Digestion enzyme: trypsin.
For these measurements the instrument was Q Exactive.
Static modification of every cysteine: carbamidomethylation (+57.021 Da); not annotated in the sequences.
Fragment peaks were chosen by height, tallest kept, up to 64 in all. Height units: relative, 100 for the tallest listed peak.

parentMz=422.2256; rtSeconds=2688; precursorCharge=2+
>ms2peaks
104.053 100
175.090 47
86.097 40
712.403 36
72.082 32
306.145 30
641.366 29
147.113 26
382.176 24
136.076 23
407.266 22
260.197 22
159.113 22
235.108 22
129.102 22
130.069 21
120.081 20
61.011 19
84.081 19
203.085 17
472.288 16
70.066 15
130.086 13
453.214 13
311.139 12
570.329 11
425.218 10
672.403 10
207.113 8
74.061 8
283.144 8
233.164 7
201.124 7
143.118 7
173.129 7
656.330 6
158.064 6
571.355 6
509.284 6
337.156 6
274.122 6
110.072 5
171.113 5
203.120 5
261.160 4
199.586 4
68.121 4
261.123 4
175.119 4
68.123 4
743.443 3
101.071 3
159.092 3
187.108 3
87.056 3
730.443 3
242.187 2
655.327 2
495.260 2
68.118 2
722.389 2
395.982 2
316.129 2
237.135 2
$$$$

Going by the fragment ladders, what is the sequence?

Neutral precursor mass: 842.437 Da, from m/z 422.2256 at charge 2+.

Here is the y series, read from the C-terminus and starting from water plus a proton (19.018):
y1 147.113: +128.095 = K
y2 260.197: +113.084 = L/I
y3 407.266: +147.069 = F
y4 570.329: +163.063 = Y
y5 641.366: +71.037 = A
y6 712.403: +71.037 = A
The whole peptide (MH+) lies 131.04 above the last y ion, matching M

b series, read from the N-terminus, beginning at a proton (1.007):
b2 203.085: +202.078 = possibly A + M, or D + S, or T + T (order not shown)
b3 274.122: +71.037 = A

The spectrum matches MAAYFLK, whose calculated mass is 842.436 Da. The masses do not tell L from I, so that choice is not read from the ladders.

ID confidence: near certain
Labelled peaks:
| m/z | ion |
|---|---|
| 84.08 | Imm-K-NH3 |
| 86.10 | Imm-L/I |
| 104.05 | Imm-M |
| 120.08 | Imm-F |
| 129.10 | y1-H2O |
| 130.09 | y1-NH3 |
| 136.08 | Imm-Y |
| 147.11 | y1 |
| 175.09 | a2 |
| 203.09 | b2 |
| 207.11 | int. AY-CO |
| 233.16 | int. FL-CO |
| 235.11 | int. AY |
| 242.19 | y2-H2O |
| 260.20 | y2 |
| 261.16 | int. FL |
| 274.12 | b3 |
| 283.14 | int. YF-CO |
| 306.15 | int. AAY |
| 311.14 | int. YF |
| 382.18 | int. AYF |
| 407.27 | y3 |
| 453.21 | int. AAYF |
| 495.26 | int. AYFL |
| 570.33 | y4 |
| 641.37 | y5 |
| 712.40 | y6 |